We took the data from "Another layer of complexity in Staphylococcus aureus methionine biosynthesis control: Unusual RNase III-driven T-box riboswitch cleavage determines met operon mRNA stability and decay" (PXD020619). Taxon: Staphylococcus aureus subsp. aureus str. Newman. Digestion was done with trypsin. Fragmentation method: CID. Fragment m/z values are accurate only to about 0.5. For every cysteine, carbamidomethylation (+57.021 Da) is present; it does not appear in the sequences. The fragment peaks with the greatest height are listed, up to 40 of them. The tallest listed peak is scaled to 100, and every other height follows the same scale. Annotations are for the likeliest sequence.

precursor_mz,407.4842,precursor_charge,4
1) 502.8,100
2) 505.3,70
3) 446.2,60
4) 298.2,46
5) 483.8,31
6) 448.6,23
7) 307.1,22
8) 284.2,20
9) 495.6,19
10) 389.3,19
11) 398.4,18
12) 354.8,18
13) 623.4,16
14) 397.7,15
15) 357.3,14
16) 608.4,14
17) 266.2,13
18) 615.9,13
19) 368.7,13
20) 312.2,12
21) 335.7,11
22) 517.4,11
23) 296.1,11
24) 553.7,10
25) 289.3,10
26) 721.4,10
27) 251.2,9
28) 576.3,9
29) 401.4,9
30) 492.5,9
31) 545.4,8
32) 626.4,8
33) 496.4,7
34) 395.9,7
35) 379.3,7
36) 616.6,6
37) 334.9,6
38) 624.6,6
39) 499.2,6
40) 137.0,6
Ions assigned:
m/z 137.0: y1-H2O
m/z 266.2: y2-H2O
m/z 284.2: y2
m/z 298.2: y7³⁺
m/z 312.2: b5²⁺
m/z 335.7: y8³⁺
m/z 368.7: b6²⁺
m/z 379.3: b3
m/z 446.2: y7²⁺
m/z 502.8: y8²⁺
m/z 505.3: y12³⁺
m/z 576.3: y9²⁺
m/z 623.4: b5
m/z 624.6: b5 isotope
Peptide: IK[+8.0142]EPFIINEK[+8.0142]DEK[+8.0142]
Confidence in the match: 99%
PTMs: a heavy SILAC label on K2, a heavy SILAC label on K10 and a heavy SILAC label on K13
Cleavages seen: 6 of 12
Species: Staphylococcus aureus